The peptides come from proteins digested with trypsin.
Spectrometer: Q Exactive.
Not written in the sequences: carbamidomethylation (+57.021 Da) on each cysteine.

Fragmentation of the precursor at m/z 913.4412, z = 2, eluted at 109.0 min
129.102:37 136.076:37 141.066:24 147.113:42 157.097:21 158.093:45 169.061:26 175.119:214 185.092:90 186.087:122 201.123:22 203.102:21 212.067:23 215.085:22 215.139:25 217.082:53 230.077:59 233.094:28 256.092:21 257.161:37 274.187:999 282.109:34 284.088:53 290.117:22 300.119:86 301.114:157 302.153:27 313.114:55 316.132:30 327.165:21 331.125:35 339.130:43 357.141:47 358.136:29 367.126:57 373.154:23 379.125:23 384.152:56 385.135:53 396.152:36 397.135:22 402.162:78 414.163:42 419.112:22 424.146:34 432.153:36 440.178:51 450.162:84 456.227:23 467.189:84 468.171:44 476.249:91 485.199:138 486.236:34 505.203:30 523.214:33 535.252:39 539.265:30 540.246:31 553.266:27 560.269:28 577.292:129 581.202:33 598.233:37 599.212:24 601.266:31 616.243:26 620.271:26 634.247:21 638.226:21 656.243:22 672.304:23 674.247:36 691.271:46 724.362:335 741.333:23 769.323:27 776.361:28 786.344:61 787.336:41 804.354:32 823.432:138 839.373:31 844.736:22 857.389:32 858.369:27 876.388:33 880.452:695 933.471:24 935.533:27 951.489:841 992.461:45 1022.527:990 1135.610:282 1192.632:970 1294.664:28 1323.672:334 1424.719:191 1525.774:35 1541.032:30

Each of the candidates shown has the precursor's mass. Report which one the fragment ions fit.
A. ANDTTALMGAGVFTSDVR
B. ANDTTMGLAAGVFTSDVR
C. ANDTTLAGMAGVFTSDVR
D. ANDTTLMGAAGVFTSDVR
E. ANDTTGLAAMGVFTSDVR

(B)
Looking at matched b and y ions, we get 14 for A, 20 for B, 14 for C, 16 for D and 13 for E.

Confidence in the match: near certain
Fragment assignments:
  175.119 y1
  274.187 y2
  476.249 y4
  577.292 y5
  724.362 y6
  823.432 y7
  880.452 y8
  951.489 y9
  1022.527 y10
  1135.610 y11
  1192.632 y12
  1323.672 y13
  1424.719 y14
  1525.774 y15
  186.087 b2
  301.114 b3
  402.162 b4
  634.247 b6
  691.271 b7
  804.354 b8
  257.161 y2-NH3
  560.269 y5-NH3
  933.471 y9-H2O
  169.061 b2-NH3
  284.088 b3-NH3
  384.152 b4-H2O
  385.135 b4-NH3
  485.199 b5-H2O
  616.243 b6-H2O
  674.247 b7-NH3
  786.344 b8-H2O
  787.336 b8-NH3
  857.389 b9-H2O
  858.369 b9-NH3
  158.093 a2
  776.361 a8
  129.102 int. GV-CO
  157.097 int. GV
  185.092 int. TT-H2O
  203.102 int. TT
  215.085 int. TM-H2O
  217.082 int. DT
  230.077 int. ND
  233.094 int. TM
  290.117 int. TMG
  302.153 int. MGL
  313.114 int. NDT-H2O
  331.125 int. NDT